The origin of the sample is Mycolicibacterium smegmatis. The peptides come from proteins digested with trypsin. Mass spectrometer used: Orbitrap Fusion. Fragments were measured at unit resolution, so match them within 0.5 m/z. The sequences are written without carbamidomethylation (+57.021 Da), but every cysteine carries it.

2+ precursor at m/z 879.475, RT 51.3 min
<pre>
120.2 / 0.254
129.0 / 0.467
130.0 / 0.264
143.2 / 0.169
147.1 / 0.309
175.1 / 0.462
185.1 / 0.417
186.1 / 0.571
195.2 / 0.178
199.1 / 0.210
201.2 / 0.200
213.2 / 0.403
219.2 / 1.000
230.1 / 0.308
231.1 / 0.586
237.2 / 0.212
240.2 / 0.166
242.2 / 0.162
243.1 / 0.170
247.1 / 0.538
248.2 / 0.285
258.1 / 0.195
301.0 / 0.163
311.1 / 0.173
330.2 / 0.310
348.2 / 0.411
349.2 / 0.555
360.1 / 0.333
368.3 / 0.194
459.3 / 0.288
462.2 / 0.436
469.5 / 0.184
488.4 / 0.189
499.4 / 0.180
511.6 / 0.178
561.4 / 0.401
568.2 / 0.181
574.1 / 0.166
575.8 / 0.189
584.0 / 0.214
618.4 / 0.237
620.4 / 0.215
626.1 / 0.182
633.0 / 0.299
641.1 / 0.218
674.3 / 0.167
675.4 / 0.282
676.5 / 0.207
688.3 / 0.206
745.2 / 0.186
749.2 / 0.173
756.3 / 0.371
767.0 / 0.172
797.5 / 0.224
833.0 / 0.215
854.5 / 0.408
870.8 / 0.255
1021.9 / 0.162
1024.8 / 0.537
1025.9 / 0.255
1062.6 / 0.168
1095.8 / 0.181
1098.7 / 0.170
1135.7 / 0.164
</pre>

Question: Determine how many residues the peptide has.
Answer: 16 residues in total.

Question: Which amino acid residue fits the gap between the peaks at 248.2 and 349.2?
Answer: The gap equals 101.0 and corresponds to threonine (T), which has a residue mass of 101.0.

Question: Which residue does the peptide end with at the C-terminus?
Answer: The residue is lysine (K).

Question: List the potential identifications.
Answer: FVTEEQGLGHVVLTTK - confident

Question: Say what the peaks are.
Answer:
- 129.0: y1-H2O
- 147.1: y1
- 219.2: a2
- 231.1: y2-NH3
- 247.1: b2
- 248.2: y2
- 330.2: b3-H2O
- 348.2: b3
- 349.2: y3
- 459.3: b4-H2O
- 462.2: y4
- 561.4: y5
- 797.5: y7
- 854.5: y8
- 870.8: parent-H2O^2
- 1024.8: y10
- 1025.9: y10 13C
- 1098.7: b10
- 1135.7: y11-NH3

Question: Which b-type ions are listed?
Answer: b2, b3 and b10.

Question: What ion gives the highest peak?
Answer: m/z 219.2: a2, the first 2 residues (FV), charge 1+, minus CO.